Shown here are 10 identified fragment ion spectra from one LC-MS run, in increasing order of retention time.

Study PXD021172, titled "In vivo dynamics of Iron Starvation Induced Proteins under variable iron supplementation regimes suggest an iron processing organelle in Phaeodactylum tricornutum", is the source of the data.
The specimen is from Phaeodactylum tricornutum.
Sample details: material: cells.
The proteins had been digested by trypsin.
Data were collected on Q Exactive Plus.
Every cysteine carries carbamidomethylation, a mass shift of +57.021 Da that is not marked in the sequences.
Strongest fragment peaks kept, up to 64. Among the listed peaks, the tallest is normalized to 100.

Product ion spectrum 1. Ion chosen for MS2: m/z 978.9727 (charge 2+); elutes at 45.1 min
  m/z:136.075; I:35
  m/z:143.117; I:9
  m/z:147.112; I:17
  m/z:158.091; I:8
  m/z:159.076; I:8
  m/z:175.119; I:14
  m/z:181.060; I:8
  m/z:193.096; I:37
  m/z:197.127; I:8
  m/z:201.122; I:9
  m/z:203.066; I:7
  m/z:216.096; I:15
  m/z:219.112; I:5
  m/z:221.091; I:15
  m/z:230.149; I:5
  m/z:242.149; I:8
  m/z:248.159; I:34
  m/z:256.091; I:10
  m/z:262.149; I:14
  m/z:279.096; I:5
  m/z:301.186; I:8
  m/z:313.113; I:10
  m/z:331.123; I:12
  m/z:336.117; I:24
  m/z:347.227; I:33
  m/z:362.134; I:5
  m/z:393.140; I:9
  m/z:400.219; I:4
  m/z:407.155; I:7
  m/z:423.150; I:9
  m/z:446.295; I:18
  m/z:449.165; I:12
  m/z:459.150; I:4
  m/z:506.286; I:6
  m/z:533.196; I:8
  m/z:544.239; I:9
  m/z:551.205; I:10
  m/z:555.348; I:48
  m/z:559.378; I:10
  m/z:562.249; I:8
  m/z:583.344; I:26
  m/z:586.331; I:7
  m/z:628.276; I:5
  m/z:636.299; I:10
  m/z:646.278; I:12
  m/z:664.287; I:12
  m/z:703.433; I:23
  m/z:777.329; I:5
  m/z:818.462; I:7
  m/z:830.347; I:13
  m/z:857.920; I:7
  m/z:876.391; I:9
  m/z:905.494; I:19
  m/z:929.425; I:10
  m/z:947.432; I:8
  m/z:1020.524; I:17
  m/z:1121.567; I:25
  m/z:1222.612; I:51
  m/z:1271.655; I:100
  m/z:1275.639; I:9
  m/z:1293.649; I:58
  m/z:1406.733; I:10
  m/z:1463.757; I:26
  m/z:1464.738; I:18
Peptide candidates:
1) GYDSAGLATTDSDGSLVVTK - 0.99
Modified residues: none; Chemical formula: C82H133N21O34; Calculated mass: 1955.9324 Da; Bond coverage: 17 of 19; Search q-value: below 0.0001
Assigned peaks:
imm(Y)	136.075
y1	147.112
internal-SA	159.076
a2	193.096
internal-SL	201.122
internal-DS	203.066
internal-SAG	216.096
b2	221.091
y2-H2O	230.149
internal-AGL	242.149
y2	248.159
internal-YD	279.096
internal-DSAG	331.123
b3	336.117
y3	347.227
b4	423.150
y4	446.295
b6-H2O	533.196
b6	551.205
y5	559.378
a7	636.299
b7-H2O	646.278
b7	664.287
y7	703.433
y8	818.462
y9	905.494
y10	1020.524
y11	1121.567
y12	1222.612
y13-H2O	1275.639
y13	1293.649
y14	1406.733
y15	1463.757

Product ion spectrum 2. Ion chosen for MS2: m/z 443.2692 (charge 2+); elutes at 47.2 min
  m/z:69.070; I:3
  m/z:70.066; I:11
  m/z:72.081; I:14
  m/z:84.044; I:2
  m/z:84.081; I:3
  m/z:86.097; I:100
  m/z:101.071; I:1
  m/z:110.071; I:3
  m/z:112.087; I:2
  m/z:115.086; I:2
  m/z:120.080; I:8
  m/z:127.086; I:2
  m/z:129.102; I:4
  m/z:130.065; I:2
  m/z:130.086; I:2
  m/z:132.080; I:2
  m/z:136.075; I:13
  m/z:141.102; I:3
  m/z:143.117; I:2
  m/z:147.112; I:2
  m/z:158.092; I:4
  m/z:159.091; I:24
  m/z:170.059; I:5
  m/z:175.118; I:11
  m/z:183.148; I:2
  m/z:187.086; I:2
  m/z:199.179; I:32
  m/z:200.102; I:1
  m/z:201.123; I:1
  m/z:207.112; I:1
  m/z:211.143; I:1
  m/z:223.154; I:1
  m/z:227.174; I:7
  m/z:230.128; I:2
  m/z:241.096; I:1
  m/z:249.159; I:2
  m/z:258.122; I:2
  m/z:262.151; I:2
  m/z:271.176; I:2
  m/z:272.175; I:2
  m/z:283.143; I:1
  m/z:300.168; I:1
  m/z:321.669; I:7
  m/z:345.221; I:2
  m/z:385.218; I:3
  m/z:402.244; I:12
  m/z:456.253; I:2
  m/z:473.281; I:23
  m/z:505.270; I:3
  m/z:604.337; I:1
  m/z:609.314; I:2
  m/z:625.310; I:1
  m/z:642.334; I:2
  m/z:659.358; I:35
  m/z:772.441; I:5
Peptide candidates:
1) ILWAGGLR - 0.99
Modified residues: none; Chemical formula: C42H68N12O9; Calculated mass: 884.5232 Da; Bond coverage: 6 of 7; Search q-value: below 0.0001
Assigned peaks:
imm(L/I)	86.097
imm(R-NH3)	112.087
y1-NH3	158.092
imm(W)	159.091
y1	175.118
a2	199.179
b2	227.174
internal-WA-CO	230.128
internal-WA	258.122
y2-NH3	271.176
internal-LW-CO	272.175
internal-LW	300.168
y6-NH3²⁺	321.669
y3	345.221
y4-NH3	385.218
y4	402.244
y5-NH3	456.253
y5	473.281
y6-NH3	642.334
y6	659.358
y7	772.441

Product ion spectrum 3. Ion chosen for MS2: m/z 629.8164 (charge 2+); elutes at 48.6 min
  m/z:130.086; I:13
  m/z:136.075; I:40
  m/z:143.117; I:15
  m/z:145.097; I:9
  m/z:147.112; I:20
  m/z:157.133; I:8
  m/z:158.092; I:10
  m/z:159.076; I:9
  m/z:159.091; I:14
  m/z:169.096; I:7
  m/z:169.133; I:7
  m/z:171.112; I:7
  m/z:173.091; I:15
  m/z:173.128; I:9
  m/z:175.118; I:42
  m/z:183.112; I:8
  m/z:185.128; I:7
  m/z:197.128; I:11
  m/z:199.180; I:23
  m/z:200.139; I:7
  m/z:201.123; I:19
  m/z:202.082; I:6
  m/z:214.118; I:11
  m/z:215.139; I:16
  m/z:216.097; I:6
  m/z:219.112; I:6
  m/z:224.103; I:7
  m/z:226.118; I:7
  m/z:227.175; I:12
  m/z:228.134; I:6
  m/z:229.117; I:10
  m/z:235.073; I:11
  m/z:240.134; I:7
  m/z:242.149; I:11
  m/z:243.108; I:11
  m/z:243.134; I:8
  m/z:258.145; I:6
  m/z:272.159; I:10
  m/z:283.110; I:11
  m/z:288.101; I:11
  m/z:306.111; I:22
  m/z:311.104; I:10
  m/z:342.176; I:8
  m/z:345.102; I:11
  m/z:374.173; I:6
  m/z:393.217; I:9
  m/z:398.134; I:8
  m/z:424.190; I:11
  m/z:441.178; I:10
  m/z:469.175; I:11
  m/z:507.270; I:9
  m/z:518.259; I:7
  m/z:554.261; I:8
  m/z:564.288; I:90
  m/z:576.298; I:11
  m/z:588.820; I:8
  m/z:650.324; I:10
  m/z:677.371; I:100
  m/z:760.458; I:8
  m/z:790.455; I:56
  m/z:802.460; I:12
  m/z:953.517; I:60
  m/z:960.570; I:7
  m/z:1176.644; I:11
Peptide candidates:
1) ASM[+15.9949]YLLGNAFR - 0.99
Modified residues: oxidation on M3; Chemical formula: C56H87N15O16S; Calculated mass: 1257.6176 Da; Bond coverage: 7 of 10; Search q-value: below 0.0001
Assigned peaks:
imm(Y)	136.075
internal-LG-CO	143.117
y1-NH3	158.092
b2	159.076
internal-LG	171.112
y1	175.118
internal-LL-CO	199.180
internal-AF	219.112
internal-LL	227.175
internal-SM[+15.9949]	235.073
internal-GNA	243.108
internal-M[+15.9949]Y-CO	283.110
b3-H2O	288.101
b3	306.111
internal-M[+15.9949]Y	311.104
internal-SM[+15.9949]Y	398.134
internal-M[+15.9949]YL	424.190
a4	441.178
b4	469.175
y4	507.270
b5-CH4SO	518.259
y5	564.288
y6	677.371
y7	790.455
y8	953.517

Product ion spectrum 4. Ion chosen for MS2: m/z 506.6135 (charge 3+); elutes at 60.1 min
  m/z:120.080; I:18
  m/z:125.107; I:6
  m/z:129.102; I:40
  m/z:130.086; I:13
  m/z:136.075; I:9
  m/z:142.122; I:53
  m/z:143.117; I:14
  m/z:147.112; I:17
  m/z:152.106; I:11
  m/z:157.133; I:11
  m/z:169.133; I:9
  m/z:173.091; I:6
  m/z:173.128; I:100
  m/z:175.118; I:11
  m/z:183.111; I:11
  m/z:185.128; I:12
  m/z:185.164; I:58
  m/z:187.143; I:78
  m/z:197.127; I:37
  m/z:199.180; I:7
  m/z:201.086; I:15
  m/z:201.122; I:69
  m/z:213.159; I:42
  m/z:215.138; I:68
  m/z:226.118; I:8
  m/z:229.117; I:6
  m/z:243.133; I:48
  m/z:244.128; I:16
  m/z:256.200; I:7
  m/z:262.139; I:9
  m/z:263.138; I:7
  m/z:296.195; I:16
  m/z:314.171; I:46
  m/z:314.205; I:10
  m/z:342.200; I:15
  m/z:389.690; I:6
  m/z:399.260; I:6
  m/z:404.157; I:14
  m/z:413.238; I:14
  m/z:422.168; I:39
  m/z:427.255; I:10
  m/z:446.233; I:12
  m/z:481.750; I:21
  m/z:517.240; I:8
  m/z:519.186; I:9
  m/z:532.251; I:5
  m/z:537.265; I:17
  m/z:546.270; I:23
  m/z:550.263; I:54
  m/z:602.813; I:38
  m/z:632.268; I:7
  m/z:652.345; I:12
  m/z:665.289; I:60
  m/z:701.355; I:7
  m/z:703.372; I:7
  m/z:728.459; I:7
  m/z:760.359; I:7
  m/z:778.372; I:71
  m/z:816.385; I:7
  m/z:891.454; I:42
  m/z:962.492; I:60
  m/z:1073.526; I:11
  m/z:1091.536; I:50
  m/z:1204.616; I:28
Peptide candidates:
1) ITVLEALLDKCDK - 0.99
Modified residues: only the fixed ones; Chemical formula: C66H116N16O22S; Calculated mass: 1516.8171 Da; Bond coverage: 11 of 12; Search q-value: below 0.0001
Assigned peaks:
y1-H2O	129.102
y1-NH3	130.086
y1	147.112
internal-AL-CO	157.133
internal-EA-CO	173.091
internal-TV-CO	173.128
internal-TV-H2O	183.111
internal-AL	185.128
internal-VL-CO	185.164
a2	187.143
b2-H2O	197.127
internal-EA	201.086
internal-TV	201.122
internal-VL	213.159
b2	215.138
internal-LD	229.117
internal-LE	243.133
y2-H2O	244.128
y2	262.139
b3-H2O	296.195
internal-LEA	314.171
b3	314.205
internal-VLE	342.200
y6²⁺	389.690
y3-H2O	404.157
internal-VLEA	413.238
y3	422.168
internal-LEAL	427.255
y7²⁺	446.233
y8²⁺	481.750
internal-LDKC	517.240
internal-DKCD	519.186
y4-H2O	532.251
y9-H2O²⁺	537.265
y9²⁺	546.270
y4	550.263
y10²⁺	602.813
y11²⁺	652.345
y5	665.289
y6-H2O	760.359
y6	778.372
y7	891.454
y8	962.492
y9-H2O	1073.526
y9	1091.536
y10	1204.616

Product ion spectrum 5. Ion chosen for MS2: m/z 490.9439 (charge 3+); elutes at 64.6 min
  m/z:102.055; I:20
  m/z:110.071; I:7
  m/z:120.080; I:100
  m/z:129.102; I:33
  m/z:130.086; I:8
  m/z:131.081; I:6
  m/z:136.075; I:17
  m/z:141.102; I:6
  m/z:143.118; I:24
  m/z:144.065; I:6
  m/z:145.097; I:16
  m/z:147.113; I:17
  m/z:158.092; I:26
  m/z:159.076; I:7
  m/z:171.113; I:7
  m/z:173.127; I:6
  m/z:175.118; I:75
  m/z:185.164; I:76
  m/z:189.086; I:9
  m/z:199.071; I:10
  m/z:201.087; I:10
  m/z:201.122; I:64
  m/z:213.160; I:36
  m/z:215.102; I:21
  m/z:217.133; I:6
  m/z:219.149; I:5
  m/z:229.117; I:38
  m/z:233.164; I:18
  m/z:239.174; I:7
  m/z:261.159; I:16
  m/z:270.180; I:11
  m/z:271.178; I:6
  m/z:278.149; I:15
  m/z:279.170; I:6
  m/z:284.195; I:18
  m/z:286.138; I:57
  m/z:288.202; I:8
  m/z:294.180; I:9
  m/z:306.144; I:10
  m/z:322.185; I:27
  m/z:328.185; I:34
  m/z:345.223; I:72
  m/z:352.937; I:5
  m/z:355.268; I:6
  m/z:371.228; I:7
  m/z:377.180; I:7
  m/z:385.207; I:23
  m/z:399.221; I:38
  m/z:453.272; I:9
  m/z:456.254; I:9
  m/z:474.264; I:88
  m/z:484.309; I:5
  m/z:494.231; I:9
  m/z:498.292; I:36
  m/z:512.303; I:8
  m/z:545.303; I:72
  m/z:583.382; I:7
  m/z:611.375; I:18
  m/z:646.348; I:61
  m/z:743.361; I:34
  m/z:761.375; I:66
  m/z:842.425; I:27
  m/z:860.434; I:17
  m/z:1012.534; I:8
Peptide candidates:
1) VLDLGLVDTAEGLR - 0.99
Modified residues: none; Chemical formula: C64H111N17O22; Calculated mass: 1469.8090 Da; Bond coverage: 11 of 13; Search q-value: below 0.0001
Assigned peaks:
imm(E)	102.055
internal-LG-CO	143.118
y1-NH3	158.092
internal-LG	171.113
y1	175.118
a2	185.164
internal-AE	201.087
internal-LD-CO	201.122
b2	213.160
internal-VD	215.102
internal-LD	229.117
internal-GLV	270.180
y2-NH3	271.178
internal-LGL	284.195
internal-DLG	286.138
y2	288.202
b3	328.185
y3	345.223
internal-GLVD	385.207
internal-LDLG	399.221
y4-H2O	456.254
y4	474.264
b5	498.292
y5	545.303
a6	583.382
b6	611.375
y6	646.348
y7-H2O	743.361
y7	761.375
y8-H2O	842.425
y8	860.434
y10-H2O	1012.534

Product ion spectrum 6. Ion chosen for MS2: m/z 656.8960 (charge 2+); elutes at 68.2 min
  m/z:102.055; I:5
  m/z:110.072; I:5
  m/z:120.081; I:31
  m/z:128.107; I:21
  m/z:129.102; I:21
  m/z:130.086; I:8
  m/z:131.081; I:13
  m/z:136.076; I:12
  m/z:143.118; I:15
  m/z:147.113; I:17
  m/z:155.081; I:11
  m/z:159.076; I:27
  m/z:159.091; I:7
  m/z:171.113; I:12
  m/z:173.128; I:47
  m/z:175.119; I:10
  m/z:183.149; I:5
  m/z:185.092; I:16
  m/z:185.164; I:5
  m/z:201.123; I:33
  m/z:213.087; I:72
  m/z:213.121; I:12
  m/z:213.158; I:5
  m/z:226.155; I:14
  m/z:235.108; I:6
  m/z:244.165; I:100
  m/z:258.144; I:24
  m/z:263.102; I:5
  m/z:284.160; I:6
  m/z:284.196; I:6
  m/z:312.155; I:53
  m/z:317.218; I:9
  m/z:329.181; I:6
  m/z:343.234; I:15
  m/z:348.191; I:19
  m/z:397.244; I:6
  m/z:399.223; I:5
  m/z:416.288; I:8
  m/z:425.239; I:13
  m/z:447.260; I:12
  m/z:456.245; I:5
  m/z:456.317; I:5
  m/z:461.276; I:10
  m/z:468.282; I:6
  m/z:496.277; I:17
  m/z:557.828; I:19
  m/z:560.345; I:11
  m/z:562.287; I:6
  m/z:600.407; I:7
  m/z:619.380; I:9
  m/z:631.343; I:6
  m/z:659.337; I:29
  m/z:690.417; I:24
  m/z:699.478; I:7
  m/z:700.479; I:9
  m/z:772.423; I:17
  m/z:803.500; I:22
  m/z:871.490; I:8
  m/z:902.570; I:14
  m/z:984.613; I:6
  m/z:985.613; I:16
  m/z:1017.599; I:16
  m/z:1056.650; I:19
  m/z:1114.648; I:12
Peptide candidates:
1) SAVAGDIVALVGLK - 0.90
Modified residues: none; Chemical formula: C59H105N15O18; Calculated mass: 1311.7762 Da; Bond coverage: 8 of 13; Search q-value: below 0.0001
Assigned peaks:
y1-H2O	129.102
y1-NH3	130.086
a2	131.081
y1	147.113
b2	159.076
b3	258.144
y3	317.218
b4	329.181
y4	416.288
y6	600.407
y7	699.478
y10	984.613

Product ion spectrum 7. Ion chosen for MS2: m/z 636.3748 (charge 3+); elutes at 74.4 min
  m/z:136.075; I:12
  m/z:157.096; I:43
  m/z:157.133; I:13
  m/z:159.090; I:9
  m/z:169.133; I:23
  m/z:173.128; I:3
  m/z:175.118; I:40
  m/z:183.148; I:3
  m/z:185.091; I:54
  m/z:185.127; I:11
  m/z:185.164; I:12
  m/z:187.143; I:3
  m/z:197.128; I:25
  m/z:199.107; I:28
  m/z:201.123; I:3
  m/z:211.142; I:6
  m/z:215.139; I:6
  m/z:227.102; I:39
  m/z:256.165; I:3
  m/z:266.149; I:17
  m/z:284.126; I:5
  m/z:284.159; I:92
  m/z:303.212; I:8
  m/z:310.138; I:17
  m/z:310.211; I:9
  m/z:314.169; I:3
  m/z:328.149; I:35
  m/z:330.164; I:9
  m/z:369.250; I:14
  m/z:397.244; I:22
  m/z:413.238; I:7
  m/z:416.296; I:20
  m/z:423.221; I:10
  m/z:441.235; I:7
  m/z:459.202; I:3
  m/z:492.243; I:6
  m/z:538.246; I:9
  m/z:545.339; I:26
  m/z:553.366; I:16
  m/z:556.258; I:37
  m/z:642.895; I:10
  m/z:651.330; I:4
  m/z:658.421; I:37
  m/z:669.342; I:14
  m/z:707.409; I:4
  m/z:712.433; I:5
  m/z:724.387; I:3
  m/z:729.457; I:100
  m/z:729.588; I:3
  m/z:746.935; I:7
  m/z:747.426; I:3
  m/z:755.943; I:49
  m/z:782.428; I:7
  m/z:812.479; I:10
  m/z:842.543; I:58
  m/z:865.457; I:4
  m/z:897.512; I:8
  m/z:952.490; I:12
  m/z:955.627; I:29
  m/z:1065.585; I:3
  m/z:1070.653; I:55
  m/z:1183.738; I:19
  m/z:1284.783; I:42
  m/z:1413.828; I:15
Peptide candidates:
1) SPVLPETLDLLALELKR - 0.90
Modified residues: none; Chemical formula: C87H151N21O26; Calculated mass: 1906.1139 Da; Bond coverage: 15 of 16; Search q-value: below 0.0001
Assigned peaks:
a2	157.096
internal-LA-CO	157.133
internal-PV-CO	169.133
y1	175.118
internal-LP-CO	183.148
b2	185.091
internal-LA	185.127
internal-TL-CO	187.143
internal-PV	197.128
internal-PE-CO	199.107
internal-LP	211.142
internal-TL	215.139
internal-PE	227.102
a3	256.165
b3-H2O	266.149
b3	284.159
y2	303.212
internal-PET-H2O	310.138
internal-PVL	310.211
internal-ALE	314.169
internal-PET	328.149
internal-TLD	330.164
a4	369.250
b4	397.244
internal-DLLA	413.238
y3	416.296
internal-LPET	441.235
y4	545.339
internal-PETLD	556.258
y11²⁺	642.895
y5	658.421
internal-PETLDL	669.342
y6-NH3	712.433
b7	724.387
y6	729.457
y13-H2O²⁺	746.935
y13-NH3²⁺	747.426
y13²⁺	755.943
y14²⁺	812.479
y7	842.543
b9	952.490
y8	955.627
b10	1065.585
y9	1070.653
y10	1183.738
y11	1284.783
y12	1413.828

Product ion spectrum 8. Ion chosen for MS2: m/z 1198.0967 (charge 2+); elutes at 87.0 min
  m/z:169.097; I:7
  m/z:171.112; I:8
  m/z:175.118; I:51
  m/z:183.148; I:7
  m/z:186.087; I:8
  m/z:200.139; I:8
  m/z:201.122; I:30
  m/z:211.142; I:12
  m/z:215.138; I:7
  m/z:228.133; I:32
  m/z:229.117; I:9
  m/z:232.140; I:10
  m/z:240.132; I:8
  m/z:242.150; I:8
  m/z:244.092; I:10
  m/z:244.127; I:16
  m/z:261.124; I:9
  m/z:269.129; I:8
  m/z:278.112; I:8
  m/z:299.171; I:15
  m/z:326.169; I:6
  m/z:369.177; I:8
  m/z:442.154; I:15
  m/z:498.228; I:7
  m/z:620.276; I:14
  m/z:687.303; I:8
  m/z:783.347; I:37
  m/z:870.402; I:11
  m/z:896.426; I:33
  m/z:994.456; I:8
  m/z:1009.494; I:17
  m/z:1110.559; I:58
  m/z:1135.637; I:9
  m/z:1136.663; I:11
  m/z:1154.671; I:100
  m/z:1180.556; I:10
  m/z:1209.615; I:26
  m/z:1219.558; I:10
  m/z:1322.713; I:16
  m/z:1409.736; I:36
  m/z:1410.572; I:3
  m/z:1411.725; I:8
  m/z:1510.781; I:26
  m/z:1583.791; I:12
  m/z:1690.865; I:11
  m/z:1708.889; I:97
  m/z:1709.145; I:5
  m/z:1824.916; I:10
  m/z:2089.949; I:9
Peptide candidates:
1) LNADGTDPTTSLVTLLYCEVGR - 0.99
Modified residues: only the fixed ones; Chemical formula: C102H167N27O37S; Calculated mass: 2394.1737 Da; Bond coverage: 14 of 21; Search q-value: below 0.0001
Assigned peaks:
y1	175.118
internal-NA	186.087
a2	200.139
internal-SL	201.122
internal-TL	215.138
b2	228.133
internal-EV	229.117
y2	232.140
internal-ADG	244.092
b3	299.171
y5	620.276
b7	687.303
y6	783.347
y7	896.426
y8	1009.494
y9	1110.559
y10	1209.615
y11	1322.713
y12	1409.736
y13	1510.781
y15-H2O	1690.865
y15	1708.889

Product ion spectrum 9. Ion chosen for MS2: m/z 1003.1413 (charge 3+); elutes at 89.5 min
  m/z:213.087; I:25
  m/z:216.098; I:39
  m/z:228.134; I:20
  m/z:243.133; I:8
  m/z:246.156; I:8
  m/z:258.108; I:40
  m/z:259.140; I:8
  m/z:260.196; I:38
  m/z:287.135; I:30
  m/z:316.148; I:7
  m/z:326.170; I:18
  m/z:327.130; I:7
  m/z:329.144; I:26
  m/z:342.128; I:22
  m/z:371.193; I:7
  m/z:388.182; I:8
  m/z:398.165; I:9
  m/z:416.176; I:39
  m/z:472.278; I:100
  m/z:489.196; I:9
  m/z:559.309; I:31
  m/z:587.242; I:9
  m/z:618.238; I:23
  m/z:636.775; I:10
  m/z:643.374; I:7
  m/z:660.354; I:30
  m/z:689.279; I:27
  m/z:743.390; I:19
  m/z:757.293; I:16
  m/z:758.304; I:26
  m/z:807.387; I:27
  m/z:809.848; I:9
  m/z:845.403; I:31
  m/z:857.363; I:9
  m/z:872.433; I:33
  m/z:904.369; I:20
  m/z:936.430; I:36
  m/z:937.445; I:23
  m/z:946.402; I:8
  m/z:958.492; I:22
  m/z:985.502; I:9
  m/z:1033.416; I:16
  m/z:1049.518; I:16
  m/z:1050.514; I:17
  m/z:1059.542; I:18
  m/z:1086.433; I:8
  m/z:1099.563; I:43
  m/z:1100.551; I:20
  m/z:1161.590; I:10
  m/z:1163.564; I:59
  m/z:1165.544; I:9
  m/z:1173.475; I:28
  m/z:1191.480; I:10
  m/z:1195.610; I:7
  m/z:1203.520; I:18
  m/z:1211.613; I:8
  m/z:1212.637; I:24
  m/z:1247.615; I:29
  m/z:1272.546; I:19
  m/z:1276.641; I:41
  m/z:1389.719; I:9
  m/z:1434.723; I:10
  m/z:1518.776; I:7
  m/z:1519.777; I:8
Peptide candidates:
1) SAGAEPDEFEASVAQELLNLEM[+15.9949]TSPDLK - 0.99
Modified residues: oxidation on M22; Chemical formula: C128H203N31O50S; Calculated mass: 3006.4016 Da; Bond coverage: 18 of 27; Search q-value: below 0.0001
Assigned peaks:
internal-PD	213.087
b3	216.098
internal-LN	228.134
internal-EL	243.133
internal-QE	258.108
a4	259.140
y2	260.196
b4	287.135
internal-PDL	326.170
internal-AQE	329.144
internal-EPD	342.128
internal-QEL	371.193
a5	388.182
b5-H2O	398.165
b5	416.176
y4	472.278
internal-PDEF	489.196
y5	559.309
internal-PDEFE	618.238
y6	660.354
internal-PDEFEA	689.279
y7-CH4SO	743.390
b8	757.293
y7	807.387
y8-CH4SO	872.433
b9	904.369
y8	936.430
b10	1033.416
y9	1049.518
y9 13C	1050.514
b11-H2O	1086.433
y10-CH4SO	1099.563
y10	1163.564
b12-H2O	1173.475
b12	1191.480
b13-H2O	1272.546
y11	1276.641
y12	1389.719
y13	1518.776
y13 13C	1519.777

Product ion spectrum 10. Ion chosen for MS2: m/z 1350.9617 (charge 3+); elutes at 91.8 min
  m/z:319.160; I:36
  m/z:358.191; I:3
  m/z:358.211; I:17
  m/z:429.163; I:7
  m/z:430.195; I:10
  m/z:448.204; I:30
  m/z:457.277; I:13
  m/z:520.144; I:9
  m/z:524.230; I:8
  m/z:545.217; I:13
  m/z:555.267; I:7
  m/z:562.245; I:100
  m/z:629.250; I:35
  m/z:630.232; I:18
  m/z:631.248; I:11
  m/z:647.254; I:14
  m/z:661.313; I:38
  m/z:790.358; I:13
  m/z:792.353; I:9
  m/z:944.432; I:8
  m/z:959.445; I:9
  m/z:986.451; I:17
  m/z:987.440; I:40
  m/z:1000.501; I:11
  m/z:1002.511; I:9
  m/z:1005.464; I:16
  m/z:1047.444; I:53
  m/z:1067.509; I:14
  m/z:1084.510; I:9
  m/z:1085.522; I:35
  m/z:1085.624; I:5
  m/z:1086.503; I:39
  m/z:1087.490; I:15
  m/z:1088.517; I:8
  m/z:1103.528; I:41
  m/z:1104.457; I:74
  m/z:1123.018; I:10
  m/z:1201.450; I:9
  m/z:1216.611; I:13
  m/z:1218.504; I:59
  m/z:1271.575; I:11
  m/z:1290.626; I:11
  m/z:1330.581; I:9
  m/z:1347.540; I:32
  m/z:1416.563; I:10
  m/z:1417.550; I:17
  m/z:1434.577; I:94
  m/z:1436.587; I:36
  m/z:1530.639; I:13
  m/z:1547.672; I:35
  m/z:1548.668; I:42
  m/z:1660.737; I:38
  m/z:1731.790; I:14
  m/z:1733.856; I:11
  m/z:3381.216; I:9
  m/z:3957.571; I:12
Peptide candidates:
1) GTSDANTPFIVWLTGGPGCSSTLALLSENGPCEVNEDGK - 0.90
Modified residues: only the fixed ones; Chemical formula: C172H268N46O63S2; Calculated mass: 4049.8623 Da; Bond coverage: 15 of 38; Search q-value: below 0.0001
Assigned peaks:
y3	319.160
internal-PFI	358.211
y4-H2O	430.195
y4	448.204
internal-PFIV	457.277
y9²⁺	524.230
y5-NH3	545.217
y5	562.245
b7-H2O	629.250
b7-NH3	630.232
b7	647.254
y6	661.313
y7	790.358
b10-H2O	986.451
b10-NH3	987.440
y9	1047.444
b11-H2O	1085.522
b11-NH3	1086.503
b11	1103.528
y10	1104.457
y11	1218.504
y12	1347.540
y13-H2O	1416.563
y13-NH3	1417.550
y13	1434.577
y14-NH3	1530.639
y14	1547.672
y14 13C	1548.668
y15	1660.737
y16	1731.790